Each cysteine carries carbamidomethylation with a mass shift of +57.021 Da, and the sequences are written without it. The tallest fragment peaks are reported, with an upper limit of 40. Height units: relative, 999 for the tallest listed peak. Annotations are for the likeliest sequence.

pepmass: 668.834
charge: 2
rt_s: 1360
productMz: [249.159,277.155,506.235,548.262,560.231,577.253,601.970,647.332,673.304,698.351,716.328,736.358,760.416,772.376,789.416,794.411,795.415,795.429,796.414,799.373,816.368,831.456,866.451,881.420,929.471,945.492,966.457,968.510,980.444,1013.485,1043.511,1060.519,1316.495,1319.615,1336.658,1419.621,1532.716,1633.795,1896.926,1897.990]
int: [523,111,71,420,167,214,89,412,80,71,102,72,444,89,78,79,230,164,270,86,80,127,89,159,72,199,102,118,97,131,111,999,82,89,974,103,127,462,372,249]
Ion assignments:
- 548.262: y6
- 647.332: y7 +V
- 760.416: y8 +L
- 831.456: y9 +A
- 945.492: y10 +N
- 1060.519: y11 +D
- 277.155: b2 +YI
- 506.235: b4 +DN
- 577.253: b5 +A
- 789.416: b7 +LV
- 1043.511: y11-NH3
- 560.231: b5-NH3
- 673.304: b6-NH3
- 772.376: b7-NH3
- 249.159: a2
- 1336.658: precursor
Match: YIDNALVGEGASK [99%]
PTMs: none | Calculated monoisotopic mass: 1335.6670 Da | Share of listed intensity explained: 59% | Order not fixed by the main ion series: Y1-I2, G8-K13

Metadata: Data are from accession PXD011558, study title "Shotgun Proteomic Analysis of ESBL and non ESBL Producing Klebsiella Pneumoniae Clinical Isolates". The sample under study is from Klebsiella pneumoniae subsp. pneumoniae KP5-1. Shotgun proteomics of clinical Klebsiella pneumoniae isolates, comparing isolates that produce extended-spectrum beta-lactamase (ESBL) with non-producers. Digestion of the proteins employed trypsin. The spectra were recorded on TripleTOF 5600.